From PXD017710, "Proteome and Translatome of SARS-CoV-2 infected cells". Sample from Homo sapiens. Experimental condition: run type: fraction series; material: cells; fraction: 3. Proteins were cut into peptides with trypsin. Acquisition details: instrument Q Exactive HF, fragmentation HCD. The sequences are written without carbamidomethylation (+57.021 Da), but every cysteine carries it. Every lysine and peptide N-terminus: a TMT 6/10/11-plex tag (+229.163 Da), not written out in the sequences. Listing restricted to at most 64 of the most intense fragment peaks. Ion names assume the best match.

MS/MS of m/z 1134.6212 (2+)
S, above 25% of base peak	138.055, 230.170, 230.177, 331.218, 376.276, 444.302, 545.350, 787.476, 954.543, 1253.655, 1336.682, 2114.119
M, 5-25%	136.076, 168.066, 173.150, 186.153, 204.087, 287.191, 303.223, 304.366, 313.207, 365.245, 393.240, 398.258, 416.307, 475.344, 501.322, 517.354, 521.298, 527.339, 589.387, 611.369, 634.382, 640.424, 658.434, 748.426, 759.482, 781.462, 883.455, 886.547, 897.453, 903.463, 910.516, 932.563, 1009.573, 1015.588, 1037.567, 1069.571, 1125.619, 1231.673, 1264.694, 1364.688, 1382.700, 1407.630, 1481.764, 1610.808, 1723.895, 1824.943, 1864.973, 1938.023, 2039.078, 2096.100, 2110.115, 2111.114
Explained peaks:
376.276 → y1
475.344 → y2
589.387 → y3
932.563 → y6
1069.571 → y7
1253.655 → y9
1382.700 → y10
1481.764 → y11
1610.808 → y12
1723.895 → y13
1824.943 → y14
1938.023 → y15
331.218 → b1
444.302 → b2
545.350 → b3
658.434 → b4
787.476 → b5
886.547 → b6
1015.588 → b7
1336.682 → b10
1364.688 → y10-H2O
527.339 → b3-H2O
640.424 → b4-H2O
303.223 → a1
416.307 → a2
517.354 → a3
759.482 → a5
1125.619 → parent-H2O²⁺
230.170 → tag ion
Suggested sequence: TITLEVEPSDTIENVK with a sodium ion in place of a proton (+21.982 Da) (unlocalised) (prob. 90%)